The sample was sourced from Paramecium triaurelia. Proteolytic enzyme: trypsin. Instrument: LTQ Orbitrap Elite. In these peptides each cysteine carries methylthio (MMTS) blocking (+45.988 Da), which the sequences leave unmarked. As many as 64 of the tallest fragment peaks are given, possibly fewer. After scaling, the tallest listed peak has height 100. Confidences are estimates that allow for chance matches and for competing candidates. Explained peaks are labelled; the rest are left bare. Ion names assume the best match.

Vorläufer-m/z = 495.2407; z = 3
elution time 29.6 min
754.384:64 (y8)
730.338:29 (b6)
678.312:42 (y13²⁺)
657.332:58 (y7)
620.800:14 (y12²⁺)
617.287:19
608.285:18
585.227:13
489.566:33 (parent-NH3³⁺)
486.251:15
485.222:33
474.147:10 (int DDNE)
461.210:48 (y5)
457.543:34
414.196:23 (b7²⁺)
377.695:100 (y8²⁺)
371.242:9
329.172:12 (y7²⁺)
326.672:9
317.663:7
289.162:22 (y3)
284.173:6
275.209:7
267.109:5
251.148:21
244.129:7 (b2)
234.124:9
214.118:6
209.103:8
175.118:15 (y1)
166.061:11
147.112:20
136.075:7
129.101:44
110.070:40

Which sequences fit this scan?
- KDDNEKPPVGN(deam)GGR, 95%

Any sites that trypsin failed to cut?
Count: 1. Location: after K1.

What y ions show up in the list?
y1, y3, y5, y7, y8, y12 and y13.